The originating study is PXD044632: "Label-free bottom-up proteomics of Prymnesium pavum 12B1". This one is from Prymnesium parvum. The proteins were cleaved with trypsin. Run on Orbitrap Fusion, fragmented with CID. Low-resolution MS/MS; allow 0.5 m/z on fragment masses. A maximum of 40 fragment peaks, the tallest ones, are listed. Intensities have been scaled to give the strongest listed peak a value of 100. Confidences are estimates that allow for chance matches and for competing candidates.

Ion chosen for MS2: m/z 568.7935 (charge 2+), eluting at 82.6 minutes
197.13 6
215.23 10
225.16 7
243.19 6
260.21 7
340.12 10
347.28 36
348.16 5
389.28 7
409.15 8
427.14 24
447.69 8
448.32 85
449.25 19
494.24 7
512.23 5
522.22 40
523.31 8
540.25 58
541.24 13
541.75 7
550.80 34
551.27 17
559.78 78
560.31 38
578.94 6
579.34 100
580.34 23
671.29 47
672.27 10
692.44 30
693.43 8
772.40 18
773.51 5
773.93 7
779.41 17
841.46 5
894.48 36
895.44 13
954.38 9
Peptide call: EIDSLMTSLK, probability 0.99
Mods: none; Formula: C48H85N11O18S; Theoretical neutral mass: 1135.5795 Da; Precursor error: -6.2 ppm; Explained intensity: 75%; Bonds covered: 7 of 9; Source protein: Aldehyde-alcohol dehydrogenase (AB1Y20_021658, A0AB34JLU9); Location: 801-810; Taxon: Prymnesium parvum; Observed mass: 1135.572 Da
Matched peaks:
197.13 6 ?
215.23 10 a2
225.16 7 b2-H2O
243.19 6 ?
260.21 7 y2
340.12 10 b3-H2O
347.28 36 y3
348.16 5 ?
389.28 7 ?
409.15 8 ?
427.14 24 b4-H2O
447.69 8 y8++
448.32 85 y4
449.25 19 y4 M+1
494.24 7 ?
512.23 5 ?
522.22 40 ?
523.31 8 ?
540.25 58 b5-H2O
541.24 13 b5-H2O M+1
541.75 7 ?
550.80 34 ?
551.27 17 ?
559.78 78 precursor-H2O++
560.31 38 ?
578.94 6 ?
579.34 100 y5
580.34 23 y5 M+1
671.29 47 b6-H2O
672.27 10 b6-H2O M+1
692.44 30 y6
693.43 8 y6 M+1
772.40 18 b7-H2O
773.51 5 b7-H2O M+1
773.93 7 ?
779.41 17 y7
841.46 5 ?
894.48 36 y8
895.44 13 y8 M+1
954.38 9 ?